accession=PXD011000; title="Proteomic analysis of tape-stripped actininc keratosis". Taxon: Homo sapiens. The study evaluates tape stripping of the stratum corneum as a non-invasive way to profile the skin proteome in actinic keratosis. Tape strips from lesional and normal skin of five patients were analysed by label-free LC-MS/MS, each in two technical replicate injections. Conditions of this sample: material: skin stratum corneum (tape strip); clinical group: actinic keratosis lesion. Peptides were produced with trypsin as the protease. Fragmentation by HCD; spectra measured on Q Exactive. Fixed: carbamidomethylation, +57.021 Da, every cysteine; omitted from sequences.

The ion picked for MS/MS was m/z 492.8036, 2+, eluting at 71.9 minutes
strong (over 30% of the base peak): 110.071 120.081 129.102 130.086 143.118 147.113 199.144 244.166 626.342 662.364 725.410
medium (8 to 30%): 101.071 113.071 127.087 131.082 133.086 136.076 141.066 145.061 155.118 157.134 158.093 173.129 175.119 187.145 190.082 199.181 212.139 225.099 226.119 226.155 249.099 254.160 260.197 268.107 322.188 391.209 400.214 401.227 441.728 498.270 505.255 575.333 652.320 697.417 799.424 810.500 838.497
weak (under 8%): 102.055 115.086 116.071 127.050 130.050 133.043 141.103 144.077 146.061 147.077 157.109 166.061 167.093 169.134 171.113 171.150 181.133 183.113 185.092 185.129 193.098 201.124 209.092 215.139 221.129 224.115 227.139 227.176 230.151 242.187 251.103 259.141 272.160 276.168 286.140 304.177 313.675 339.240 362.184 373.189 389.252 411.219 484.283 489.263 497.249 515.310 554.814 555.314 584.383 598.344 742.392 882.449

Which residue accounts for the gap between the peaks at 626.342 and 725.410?
It works out to 99.068, which fits valine (V) (residue mass 99.068).

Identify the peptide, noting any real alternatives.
{"RPFPQVIK": "secure"}

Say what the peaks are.
m/z 101.071: imm Q
m/z 120.081: imm F
m/z 129.102: y1-H2O
m/z 130.086: y1-NH3
m/z 147.113: y1
m/z 242.187: y2-H2O
m/z 244.166: y4++
m/z 254.160: b2
m/z 260.197: y2
m/z 313.675: b5++
m/z 373.189: FPQ internal
m/z 401.227: b3
m/z 584.383: y5
m/z 598.344: a5
m/z 626.342: b5
m/z 697.417: a6
m/z 725.410: b6
m/z 810.500: a7
m/z 838.497: b7